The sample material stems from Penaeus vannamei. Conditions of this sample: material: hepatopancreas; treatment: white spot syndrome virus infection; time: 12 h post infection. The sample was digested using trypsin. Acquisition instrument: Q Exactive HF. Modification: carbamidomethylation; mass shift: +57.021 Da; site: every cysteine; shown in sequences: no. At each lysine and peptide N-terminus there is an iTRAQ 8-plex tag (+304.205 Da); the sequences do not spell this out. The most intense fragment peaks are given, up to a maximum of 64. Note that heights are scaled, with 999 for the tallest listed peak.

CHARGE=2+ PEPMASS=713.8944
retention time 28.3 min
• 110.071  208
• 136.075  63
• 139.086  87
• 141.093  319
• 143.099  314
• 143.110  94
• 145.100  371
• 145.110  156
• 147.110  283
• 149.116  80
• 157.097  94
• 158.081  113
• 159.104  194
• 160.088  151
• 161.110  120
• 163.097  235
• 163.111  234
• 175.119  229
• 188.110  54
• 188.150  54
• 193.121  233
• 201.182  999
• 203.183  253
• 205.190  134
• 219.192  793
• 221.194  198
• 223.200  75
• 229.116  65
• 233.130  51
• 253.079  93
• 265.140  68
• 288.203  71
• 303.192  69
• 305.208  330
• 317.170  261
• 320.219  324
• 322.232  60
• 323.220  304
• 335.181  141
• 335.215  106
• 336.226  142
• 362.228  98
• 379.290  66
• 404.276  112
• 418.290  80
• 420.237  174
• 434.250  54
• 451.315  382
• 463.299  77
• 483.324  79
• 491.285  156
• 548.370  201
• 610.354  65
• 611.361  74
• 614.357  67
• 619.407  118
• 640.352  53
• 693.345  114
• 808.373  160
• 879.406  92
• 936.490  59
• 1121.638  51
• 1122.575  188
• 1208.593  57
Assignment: WSDDAPK - 90%
Mods: only the fixed ones; Matched intensity: 16%; Protein match: Integrator complex subunit 4 (C7M84_005427, A0A423THR1); Protein positions: 287-293; Organism: Penaeus vannamei; Residues whose order the peaks leave open: S2-D3
Ion assignments:
• 110.071  208 = ?
• 136.075  63 = ?
• 139.086  87 = ?
• 141.093  319 = ?
• 143.099  314 = ?
• 143.110  94 = ?
• 145.100  371 = ?
• 145.110  156 = ?
• 147.110  283 = ?
• 149.116  80 = ?
• 157.097  94 = ?
• 158.081  113 = ?
• 159.104  194 = ?
• 160.088  151 = ?
• 161.110  120 = ?
• 163.097  235 = ?
• 163.111  234 = ?
• 175.119  229 = ?
• 188.110  54 = ?
• 188.150  54 = ?
• 193.121  233 = ?
• 201.182  999 = ?
• 203.183  253 = ?
• 205.190  134 = ?
• 219.192  793 = ?
• 221.194  198 = ?
• 223.200  75 = ?
• 229.116  65 = ?
• 233.130  51 = ?
• 253.079  93 = ?
• 265.140  68 = ?
• 288.203  71 = ?
• 303.192  69 = ?
• 305.208  330 = cleaved tag
• 317.170  261 = ?
• 320.219  324 = ?
• 322.232  60 = ?
• 323.220  304 = ?
• 335.181  141 = ?
• 335.215  106 = ?
• 336.226  142 = ?
• 362.228  98 = ?
• 379.290  66 = ?
• 404.276  112 = ?
• 418.290  80 = ?
• 420.237  174 = ?
• 434.250  54 = ?
• 451.315  382 = y1
• 463.299  77 = a1
• 483.324  79 = ?
• 491.285  156 = b1
• 548.370  201 = y2
• 610.354  65 = ?
• 611.361  74 = ?
• 614.357  67 = ?
• 619.407  118 = y3
• 640.352  53 = ?
• 693.345  114 = b3
• 808.373  160 = b4
• 879.406  92 = b5
• 936.490  59 = y6
• 1121.638  51 = ?
• 1122.575  188 = ?
• 1208.593  57 = ?